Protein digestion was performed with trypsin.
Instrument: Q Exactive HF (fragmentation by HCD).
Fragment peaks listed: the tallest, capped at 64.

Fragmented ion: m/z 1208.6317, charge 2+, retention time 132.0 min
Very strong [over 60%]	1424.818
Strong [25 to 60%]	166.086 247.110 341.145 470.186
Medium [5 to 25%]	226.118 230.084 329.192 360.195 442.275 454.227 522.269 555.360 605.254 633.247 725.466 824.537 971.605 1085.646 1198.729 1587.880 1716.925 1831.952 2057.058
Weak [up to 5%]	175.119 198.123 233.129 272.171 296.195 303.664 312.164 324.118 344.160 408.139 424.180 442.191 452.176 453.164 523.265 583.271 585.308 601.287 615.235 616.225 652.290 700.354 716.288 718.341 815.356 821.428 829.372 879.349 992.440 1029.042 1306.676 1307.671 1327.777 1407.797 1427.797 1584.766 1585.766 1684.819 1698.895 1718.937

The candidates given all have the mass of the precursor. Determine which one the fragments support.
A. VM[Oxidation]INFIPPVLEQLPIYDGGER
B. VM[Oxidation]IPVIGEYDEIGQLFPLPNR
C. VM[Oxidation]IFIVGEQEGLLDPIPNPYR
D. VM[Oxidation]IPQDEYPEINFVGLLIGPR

Answer: D
Ion types: b and y; matched: 5 for A, 5 for B, 5 for C and 22 for D.

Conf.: very high, 99%
Identified fragments: y1 at 175.119 | internal PQ-CO at 198.123 | internal PQ at 226.118 | b2 at 247.110 | y2 at 272.171 | b3-CH4SO at 296.195 | y3-NH3 at 312.164 | y3 at 329.192 | internal PQD at 341.145 | b3 at 360.195 | internal DEY at 408.139 | y4 at 442.275 | internal IPQD at 454.227 | internal PQDE at 470.186 | y5 at 555.360 | b5 at 585.308 | internal PQDEY at 633.247 | y7 at 725.466 | y8 at 824.537 | b7 at 829.372 | y9 at 971.605 | b8 at 992.440 | y18 2+ at 1029.042 | y10 at 1085.646 | y11 at 1198.729 | y12 at 1327.777 | y13-NH3 at 1407.797 | y13 at 1424.818 | y14 at 1587.880 | b15-CH4SO at 1684.819 | y15-H2O at 1698.895 | y15 at 1716.925 | y16 at 1831.952 | y18 at 2057.058